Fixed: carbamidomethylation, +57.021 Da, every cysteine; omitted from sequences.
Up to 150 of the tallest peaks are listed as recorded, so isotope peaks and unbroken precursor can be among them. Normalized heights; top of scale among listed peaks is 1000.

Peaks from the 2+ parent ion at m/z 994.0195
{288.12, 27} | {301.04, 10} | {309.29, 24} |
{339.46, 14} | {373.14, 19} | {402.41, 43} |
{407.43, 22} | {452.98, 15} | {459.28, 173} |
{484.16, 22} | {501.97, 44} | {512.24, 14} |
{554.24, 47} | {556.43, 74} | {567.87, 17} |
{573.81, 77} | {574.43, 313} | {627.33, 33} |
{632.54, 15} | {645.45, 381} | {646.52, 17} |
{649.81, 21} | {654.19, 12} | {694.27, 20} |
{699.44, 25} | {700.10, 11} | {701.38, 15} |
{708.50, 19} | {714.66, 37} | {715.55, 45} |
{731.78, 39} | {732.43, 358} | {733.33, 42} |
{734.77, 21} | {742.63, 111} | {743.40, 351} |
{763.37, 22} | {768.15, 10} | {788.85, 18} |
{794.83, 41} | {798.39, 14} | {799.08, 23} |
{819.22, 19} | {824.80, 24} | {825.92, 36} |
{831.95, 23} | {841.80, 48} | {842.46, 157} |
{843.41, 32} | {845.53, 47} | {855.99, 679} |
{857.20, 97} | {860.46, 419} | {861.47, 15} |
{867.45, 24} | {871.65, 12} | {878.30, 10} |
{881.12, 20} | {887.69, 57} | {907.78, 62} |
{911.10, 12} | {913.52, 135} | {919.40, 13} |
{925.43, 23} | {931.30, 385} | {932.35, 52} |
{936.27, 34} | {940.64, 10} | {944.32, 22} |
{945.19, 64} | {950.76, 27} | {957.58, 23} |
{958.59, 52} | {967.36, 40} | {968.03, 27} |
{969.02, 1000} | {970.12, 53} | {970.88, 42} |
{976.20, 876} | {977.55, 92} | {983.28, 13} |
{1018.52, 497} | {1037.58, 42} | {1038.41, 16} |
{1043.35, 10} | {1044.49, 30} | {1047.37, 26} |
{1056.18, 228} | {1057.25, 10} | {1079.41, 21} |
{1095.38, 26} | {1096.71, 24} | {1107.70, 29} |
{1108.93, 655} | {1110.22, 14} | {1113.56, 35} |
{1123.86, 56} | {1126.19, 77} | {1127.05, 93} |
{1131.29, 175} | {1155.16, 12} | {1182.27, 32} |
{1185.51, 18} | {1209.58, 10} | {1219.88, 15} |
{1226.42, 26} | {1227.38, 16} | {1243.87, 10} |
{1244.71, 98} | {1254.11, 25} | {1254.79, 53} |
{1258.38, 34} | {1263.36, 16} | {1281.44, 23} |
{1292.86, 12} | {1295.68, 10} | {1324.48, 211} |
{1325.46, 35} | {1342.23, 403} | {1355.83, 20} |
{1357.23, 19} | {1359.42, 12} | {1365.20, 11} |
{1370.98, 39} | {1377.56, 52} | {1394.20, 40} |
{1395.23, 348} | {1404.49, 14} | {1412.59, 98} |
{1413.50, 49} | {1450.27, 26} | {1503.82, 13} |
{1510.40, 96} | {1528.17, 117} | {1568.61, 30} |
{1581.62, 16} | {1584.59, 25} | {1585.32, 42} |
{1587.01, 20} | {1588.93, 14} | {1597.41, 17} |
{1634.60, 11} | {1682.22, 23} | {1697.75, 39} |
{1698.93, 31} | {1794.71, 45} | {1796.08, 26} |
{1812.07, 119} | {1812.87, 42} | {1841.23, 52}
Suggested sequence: [Acetyl]-MNITQILLSAQSADGNLR
Posterior probability: 0.99
Modifications: acetylation on the N-terminus
Formula: C83H143N25O29S
Bond coverage: 11 of 17
Protein: Importin beta 1 (Os05g0353400, B9FH83)
Protein positions: 1-18
Taxon: Oryza sativa
Residues the ladder does not order: M1-I3, T4-I6, N16-R18
Matched peaks:
ion	m/z
y10+	1018.52
y8+	860.46
y9+	931.30
y6+	645.45
y7+	732.43
b6+	743.40
y5+	574.43
b12-H2O+	1324.48
y11+	1131.29
y4+	459.28
y8-H2O+	842.46
y9-H2O+	913.52
y12+	1244.71
y9+ M+1	932.35
y3+	402.41
y7+ M+1	733.33
y11-H2O+	1113.56
b12-H2O+ M+1	1325.46
y6-H2O+	627.33
b4-H2O+	484.16
y15+	1587.01
y6+ M+1	646.52
y8+ M+1	861.47

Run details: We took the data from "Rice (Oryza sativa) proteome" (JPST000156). The biological source of the sample is Oryza sativa. Sample details: material: undifferentiated cultured cells; extract: tryptic digest; fraction: SCX flow-through. The peptides result from digestion with trypsin. Acquisition details: instrument LTQ Orbitrap, fragmentation CID. Fragments were measured at unit resolution, so match them within 0.5 m/z.